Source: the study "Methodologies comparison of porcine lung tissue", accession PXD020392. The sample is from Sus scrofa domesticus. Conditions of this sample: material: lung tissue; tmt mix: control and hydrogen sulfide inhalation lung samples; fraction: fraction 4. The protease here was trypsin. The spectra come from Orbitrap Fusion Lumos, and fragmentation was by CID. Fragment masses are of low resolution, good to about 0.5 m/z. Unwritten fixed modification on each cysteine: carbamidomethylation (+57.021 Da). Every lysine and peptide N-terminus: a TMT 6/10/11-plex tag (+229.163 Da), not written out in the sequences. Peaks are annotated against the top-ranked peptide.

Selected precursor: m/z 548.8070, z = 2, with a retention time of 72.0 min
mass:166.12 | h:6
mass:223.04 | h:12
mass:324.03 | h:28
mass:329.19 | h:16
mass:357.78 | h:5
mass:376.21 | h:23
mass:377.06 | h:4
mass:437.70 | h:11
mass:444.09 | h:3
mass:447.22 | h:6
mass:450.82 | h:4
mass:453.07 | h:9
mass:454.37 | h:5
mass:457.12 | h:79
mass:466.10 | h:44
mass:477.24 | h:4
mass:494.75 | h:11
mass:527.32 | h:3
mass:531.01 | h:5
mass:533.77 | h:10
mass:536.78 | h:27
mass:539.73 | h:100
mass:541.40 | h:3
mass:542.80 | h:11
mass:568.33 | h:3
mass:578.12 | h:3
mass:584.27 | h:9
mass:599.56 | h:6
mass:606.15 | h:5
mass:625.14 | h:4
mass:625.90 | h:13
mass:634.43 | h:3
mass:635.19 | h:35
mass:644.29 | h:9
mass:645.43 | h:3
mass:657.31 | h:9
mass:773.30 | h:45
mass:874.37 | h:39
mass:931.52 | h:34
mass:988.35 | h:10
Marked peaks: {"166.12": "y1+", "223.04": "y2+", "324.03": "y3+", "453.07": "y4+", "444.09": "b2+", "644.29": "b4+", "773.30": "b5+", "874.37": "b6+", "931.52": "b7+", "539.73": "prec-H2O++", "645.43": "b4+ isotope"}
Best candidate: TLSIETGF
Posterior probability: 0.99
Modified residues: only the fixed ones
Elemental formula: C47[13C]4H82N9[15N]O16
Theoretical neutral mass: 1095.6015 Da
Bonds covered: 5 of 7
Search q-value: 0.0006
Measured neutral mass: 1095.599 Da
Residues the ladder does not order: T1-L2, S3-I4